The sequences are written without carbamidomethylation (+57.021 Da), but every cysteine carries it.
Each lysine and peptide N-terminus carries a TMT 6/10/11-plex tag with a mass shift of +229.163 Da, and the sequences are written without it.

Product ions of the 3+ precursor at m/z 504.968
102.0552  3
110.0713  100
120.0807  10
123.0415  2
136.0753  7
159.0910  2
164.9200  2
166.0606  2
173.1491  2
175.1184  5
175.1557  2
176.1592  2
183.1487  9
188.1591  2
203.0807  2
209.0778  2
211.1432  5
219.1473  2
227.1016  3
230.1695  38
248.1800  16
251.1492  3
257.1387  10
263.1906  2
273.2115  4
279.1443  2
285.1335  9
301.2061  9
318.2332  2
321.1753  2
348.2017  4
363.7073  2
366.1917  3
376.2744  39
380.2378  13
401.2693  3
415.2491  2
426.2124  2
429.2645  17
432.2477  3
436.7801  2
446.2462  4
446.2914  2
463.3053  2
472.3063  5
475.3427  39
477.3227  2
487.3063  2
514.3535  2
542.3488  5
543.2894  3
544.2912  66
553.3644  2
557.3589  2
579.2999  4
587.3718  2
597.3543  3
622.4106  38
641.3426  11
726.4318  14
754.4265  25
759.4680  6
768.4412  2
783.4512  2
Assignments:
- 110.0713: H immonium
- 120.0807: F immonium
- 183.1487: int PL-28
- 211.1432: int PL
- 230.1695: tag ion
- 251.1492: int LH
- 257.1387: int HF-28
- 273.2115: a1
- 285.1335: int HF
- 301.2061: b1
- 348.2017: int PLH
- 376.2744: y1
- 380.2378: y4^2+
- 401.2693: a2
- 429.2645: b2
- 436.7801: y5^2+
- 446.2462: b6^2+
- 475.3427: y2
- 544.2912: b3
- 622.4106: y3
- 641.3426: b4
- 726.4318: a5
- 754.4265: b5
- 759.4680: y4
Candidates:
  AQDPLHFVK, very high
PTMs: only the fixed ones
Molecular formula: C65[13C]8H115N15[15N]2O17
Monoisotopic mass: 1511.8866 Da
Intensity explained: 81%
Backbone bonds with an ion: 8 of 8
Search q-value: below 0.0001
Observed mass: 1511.882 Da
Stretches of unproven order: none

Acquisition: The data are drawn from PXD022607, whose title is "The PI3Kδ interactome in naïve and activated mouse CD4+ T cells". organism=Mus musculus. Conditions of this sample: material: CD4+ T cell blasts; extract: streptavidin affinity purification; mixed: p110δ-AviTag vs control pull-down, unstimulated vs TCR-stimulated. The protease here was trypsin. Mass spectrometer Q Exactive Plus, fragmentation HCD.